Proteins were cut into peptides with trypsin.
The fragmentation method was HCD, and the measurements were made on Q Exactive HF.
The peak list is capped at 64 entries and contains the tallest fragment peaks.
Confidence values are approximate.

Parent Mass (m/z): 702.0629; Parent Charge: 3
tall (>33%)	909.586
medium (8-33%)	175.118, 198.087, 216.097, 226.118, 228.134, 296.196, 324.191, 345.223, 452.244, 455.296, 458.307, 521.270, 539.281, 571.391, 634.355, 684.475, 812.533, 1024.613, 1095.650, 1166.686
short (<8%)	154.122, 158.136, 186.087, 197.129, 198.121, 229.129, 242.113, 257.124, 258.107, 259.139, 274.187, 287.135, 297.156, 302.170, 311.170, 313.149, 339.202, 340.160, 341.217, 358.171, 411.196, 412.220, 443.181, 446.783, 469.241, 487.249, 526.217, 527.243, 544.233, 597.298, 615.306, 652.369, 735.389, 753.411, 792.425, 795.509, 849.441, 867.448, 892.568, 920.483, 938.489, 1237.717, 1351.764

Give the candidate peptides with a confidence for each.
* (-17.03)-QLVQSLTGGAAADPQLLLAVR, probability 0.99

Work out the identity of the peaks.
175.118: y1, 274.187: y2, 345.223: y3, 458.307: y4, 571.391: y5, 684.475: y6, 812.533: y7, 909.586: y8, 455.296: y8^2, 1024.613: y9, 1095.650: y10, 1166.686: y11, 1237.717: y12, 1351.764: y14, 324.191: b3, 452.244: b4, 539.281: b5, 652.369: b6, 753.411: b7, 867.448: b9, 938.489: b10, 795.509: y7-NH3, 446.783: y8-NH3^2, 521.270: b5-H2O, 634.355: b6-H2O, 792.425: b8-H2O, 849.441: b9-H2O, 920.483: b10-H2O, 197.129: a2, 296.196: a3, 186.087: GGA internal, 198.087: QS-H2O internal, 198.121: PQ-CO internal, 216.097: QS internal, 226.118: PQ internal, 228.134: VQ internal, 257.124: GGAA internal, 258.107: AAD internal, 287.135: TGGA internal, 302.170: SLT internal, 339.202: PQL internal, 341.217: LVQ internal

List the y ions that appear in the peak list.
y1, y2, y3, y4, y5, y6, y7, y8, y9, y10, y11, y12 and y14.